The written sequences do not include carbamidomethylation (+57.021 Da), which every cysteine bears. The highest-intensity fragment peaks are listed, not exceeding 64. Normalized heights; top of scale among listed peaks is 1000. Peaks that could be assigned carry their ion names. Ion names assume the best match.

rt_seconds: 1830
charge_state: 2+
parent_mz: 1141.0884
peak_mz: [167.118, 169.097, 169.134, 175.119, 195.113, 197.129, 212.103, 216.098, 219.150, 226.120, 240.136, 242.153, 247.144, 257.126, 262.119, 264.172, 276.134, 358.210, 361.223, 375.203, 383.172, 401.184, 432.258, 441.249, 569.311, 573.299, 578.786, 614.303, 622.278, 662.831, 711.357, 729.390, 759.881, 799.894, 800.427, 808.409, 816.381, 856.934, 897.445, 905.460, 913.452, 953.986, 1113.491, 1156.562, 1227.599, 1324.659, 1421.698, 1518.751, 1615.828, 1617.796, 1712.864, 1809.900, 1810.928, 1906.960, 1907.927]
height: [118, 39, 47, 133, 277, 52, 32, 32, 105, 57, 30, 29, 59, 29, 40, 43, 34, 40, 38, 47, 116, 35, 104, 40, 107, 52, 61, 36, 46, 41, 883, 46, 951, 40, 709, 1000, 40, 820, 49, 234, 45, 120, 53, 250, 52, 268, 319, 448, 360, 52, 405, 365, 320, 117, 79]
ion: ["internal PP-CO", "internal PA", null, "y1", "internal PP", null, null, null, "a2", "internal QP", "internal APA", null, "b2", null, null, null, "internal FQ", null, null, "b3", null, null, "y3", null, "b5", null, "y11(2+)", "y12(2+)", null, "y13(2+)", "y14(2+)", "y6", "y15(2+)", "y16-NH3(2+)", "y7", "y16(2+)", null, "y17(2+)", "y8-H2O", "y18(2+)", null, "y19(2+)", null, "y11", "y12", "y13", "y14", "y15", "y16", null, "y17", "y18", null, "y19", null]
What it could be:
#1 VFQPPPPPPPAPSGDAPAEKER - near certain, 99%
Formula: C104H157N27O31; Calculated mass: 2280.1539 Da; Intensity explained: 87%; Bonds covered: 14 of 21; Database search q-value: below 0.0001; From protein: Neurabin-2 (PPP1R9B, Q96SB3); Organism: Homo sapiens; Measured neutral mass: 2280.162 Da; Order not fixed by the main ion series: V1-F2, P12-D15, P17-E19, K20-E21

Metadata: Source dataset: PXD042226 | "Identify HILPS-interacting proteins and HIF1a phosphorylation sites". Derived from Homo sapiens. Sample details: material: in vitro kinase reaction (recombinant GST-HIF1a); treatment: kinase: PLK1 T210D (active). Enzymatic digestion was performed using trypsin. How were the spectra acquired? On Q Exactive, using HCD.